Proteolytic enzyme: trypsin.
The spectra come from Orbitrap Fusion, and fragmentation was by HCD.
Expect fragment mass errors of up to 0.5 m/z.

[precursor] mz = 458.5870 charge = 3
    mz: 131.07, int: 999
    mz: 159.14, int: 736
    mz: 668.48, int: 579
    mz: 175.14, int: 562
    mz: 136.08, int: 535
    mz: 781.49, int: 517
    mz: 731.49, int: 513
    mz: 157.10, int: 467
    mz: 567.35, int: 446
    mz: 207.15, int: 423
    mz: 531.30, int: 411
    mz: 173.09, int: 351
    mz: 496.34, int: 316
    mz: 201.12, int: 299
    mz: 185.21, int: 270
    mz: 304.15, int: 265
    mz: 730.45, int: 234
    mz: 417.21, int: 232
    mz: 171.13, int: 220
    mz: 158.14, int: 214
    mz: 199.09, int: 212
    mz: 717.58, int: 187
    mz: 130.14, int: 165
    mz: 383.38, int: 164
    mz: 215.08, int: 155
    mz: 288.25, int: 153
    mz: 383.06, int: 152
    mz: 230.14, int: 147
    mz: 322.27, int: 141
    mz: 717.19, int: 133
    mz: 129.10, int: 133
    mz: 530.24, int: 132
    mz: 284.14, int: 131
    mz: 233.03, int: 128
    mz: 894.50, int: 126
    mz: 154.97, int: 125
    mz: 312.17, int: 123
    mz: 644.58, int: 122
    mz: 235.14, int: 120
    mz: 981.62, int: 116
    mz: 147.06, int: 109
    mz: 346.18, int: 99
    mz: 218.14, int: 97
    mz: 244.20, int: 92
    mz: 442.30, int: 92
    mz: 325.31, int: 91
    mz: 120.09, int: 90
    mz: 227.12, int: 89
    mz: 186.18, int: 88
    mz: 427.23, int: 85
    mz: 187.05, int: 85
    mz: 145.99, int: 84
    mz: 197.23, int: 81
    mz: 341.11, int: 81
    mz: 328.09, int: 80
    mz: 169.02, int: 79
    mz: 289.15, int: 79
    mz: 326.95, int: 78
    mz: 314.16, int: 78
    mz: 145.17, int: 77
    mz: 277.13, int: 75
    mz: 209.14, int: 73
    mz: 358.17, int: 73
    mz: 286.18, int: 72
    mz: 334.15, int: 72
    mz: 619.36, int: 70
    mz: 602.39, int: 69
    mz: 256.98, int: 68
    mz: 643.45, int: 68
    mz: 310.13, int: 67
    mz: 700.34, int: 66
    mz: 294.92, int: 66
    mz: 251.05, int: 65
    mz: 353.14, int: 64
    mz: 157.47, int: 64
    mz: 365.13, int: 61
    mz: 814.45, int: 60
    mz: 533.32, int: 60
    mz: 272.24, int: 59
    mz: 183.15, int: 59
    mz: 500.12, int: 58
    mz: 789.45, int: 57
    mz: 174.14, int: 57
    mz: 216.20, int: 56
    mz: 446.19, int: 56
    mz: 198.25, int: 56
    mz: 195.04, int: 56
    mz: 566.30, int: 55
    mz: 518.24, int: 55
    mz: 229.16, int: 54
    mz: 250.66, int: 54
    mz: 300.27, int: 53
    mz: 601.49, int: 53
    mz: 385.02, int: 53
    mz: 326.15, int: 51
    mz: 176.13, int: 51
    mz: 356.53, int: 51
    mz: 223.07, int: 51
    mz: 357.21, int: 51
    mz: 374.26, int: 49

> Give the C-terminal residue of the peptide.
Arginine (R).

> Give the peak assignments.
y1	175.14
y2	312.17
y3	383.38
y4	496.34
y5	567.35
y6	668.48
y7	781.49
y8	894.50
y9	981.62
b2	159.14
b3	230.14
y1-H2O	157.10
b6-H2O++	288.25
b8-H2O	789.45
a2	131.07
immonium Y	136.08

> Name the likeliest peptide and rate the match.
SAAYSLLTAIAHR
Estimated confidence: 0.99

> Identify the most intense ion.
m/z: 131.07 | Ion: a2 | Description: the first 2 residues (SA), charge 1+, minus CO